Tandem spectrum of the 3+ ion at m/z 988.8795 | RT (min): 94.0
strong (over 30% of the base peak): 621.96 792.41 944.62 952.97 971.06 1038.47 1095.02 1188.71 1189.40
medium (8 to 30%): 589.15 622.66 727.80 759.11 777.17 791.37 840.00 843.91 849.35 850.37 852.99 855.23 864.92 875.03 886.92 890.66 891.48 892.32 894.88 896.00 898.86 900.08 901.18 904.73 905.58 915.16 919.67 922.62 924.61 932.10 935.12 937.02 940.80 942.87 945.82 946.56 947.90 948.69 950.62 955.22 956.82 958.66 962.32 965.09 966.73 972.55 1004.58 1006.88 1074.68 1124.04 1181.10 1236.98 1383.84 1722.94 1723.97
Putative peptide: [TMT6plex]-THPVPIGTPIPLEPLVALLGMPEEGSA
Estimated confidence: 90%
PTMs: a TMT 6/10/11-plex tag on the N-terminus | Formula: C133[13C]4H223N30[15N]O39S | Calculated mass: 2963.6245 Da | Precursor error: -2.6 ppm | Share of listed intensity explained: 24% | Protein: Zinc finger protein 668 (Znf668, Q8K2R5) | Order not fixed by the main ion series: T1-I10, P11-E13, L15-V16, A17-L18, G20-M21, P22-A27
Peak assignments: 1095.02 -> b19^2+, 621.96 -> b10^2+, 1188.71 -> b21^2+, 1038.47 -> b18^2+, 1723.97 -> y17 M+1, 946.56 -> b16^2+, 1722.94 -> y17, 1074.68 -> y11, 589.15 -> y6, 840.00 -> b14^2+, 890.66 -> y9, 1383.84 -> y14

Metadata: Material from Mus musculus was analysed. The study asks which proteins associate with MIR (a SINE transposable element family) in mouse embryonic stem cells. Cell lines expressing biotinylated dCas9 with MIR-targeting sgRNAs were used for CAPTURE2.0 biotin pull-down, and the captured proteins were quantified by TMT-labelled mass spectrometry, with the conditions multiplexed in one run. Experimental condition: strain: embryonic stem cells; material: cells; extract: CAPTURE2.0 biotin pull-down (biotinylated dCas9 with MIR-targeting sgRNAs). The protease used was trypsin. Fragment spectra were generated by CID and measured on Orbitrap Eclipse. Expect fragment mass errors of up to 0.5 m/z.